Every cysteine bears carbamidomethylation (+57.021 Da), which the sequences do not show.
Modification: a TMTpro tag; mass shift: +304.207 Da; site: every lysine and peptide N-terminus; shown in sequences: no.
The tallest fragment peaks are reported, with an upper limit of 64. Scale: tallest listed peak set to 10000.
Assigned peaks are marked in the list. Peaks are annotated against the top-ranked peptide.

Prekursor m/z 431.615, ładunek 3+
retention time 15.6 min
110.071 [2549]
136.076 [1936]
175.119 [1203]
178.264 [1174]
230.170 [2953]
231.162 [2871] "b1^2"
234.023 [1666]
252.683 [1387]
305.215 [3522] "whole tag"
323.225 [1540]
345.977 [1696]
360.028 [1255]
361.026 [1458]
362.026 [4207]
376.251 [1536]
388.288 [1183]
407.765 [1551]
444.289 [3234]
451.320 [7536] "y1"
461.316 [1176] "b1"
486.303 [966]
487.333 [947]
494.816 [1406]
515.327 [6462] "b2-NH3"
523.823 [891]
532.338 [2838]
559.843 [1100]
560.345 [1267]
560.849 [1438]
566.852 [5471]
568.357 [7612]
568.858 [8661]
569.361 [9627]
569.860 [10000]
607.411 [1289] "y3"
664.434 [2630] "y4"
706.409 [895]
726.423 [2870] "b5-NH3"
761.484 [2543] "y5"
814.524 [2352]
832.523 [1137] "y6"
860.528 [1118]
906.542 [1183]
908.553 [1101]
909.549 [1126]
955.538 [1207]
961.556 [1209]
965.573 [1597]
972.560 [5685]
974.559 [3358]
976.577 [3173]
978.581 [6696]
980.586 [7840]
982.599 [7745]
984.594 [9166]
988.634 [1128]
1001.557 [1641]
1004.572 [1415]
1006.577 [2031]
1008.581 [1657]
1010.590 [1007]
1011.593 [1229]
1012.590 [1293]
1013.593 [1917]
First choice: RAPGGVK 98%
Mods: only the fixed ones | Elemental formula: C45[13C]14H103N13[15N]4O14 | Calculated mass: 1291.8221 Da | Matched intensity: 17% | Organism: Mus musculus | Measured neutral mass: 1291.823 Da | Order not shown by the fragments: G5-V6

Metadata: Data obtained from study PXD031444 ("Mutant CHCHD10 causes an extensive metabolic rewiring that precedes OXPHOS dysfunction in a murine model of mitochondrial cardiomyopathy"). The material is from Mus musculus. Experimental condition: material: heart. Digestion enzyme: trypsin. The fragmentation method was HCD, and the measurements were made on Orbitrap Fusion Lumos.